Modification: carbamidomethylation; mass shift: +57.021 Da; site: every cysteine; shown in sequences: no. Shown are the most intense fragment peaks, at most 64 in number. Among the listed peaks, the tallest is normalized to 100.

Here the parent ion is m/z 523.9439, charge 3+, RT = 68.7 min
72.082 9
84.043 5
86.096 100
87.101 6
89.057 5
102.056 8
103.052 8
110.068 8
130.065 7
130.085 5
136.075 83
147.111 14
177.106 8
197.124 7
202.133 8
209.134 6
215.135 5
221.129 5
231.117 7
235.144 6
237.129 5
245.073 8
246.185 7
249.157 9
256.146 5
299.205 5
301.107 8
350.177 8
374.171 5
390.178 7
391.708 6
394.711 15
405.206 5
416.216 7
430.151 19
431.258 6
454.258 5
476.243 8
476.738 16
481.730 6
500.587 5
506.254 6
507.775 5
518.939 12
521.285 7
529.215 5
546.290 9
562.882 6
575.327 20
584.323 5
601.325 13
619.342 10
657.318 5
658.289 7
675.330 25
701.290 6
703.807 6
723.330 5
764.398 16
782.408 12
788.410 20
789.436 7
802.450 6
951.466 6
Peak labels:
ion	m/z
y1	147.111
y2	246.185
y4	431.258
y5	546.290
y6	675.330
y7	788.410
y7^2	394.711
y8	951.466
y8^2	476.243
b3	350.177
b6	619.342
b7	782.408
y1-NH3	130.085
y3-H2O	299.205
y6-H2O	657.318
b2-H2O	231.117
b6-H2O	601.325
b7-H2O	764.398
a2	221.129
V immonium	72.082
E-H2O immonium	84.043
L/I immonium	86.096
E immonium	102.056
Y immonium	136.075
Top candidate: FTTIGVYLEDNAVK, probability 99%
Monoisotopic mass: 1568.8086 Da; Precursor error: +0.8 ppm; Backbone bonds with an ion: 8 of 13; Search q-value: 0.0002; Measured neutral mass: 1568.810 Da; Order not shown by the fragments: F1-T3, I4-V6, N11-A12

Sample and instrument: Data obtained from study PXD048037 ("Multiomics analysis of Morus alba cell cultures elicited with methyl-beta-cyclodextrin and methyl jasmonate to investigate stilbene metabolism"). Sample source (organism): Morus alba. Experimental condition: material: suspension culture cells; extract: total protein, phenol extraction, tryptic digest; time: 72 h. Peptides were produced with trypsin as the protease. Instrument: 6550 iFunnel Q-TOF LC/MS (fragmentation by CID).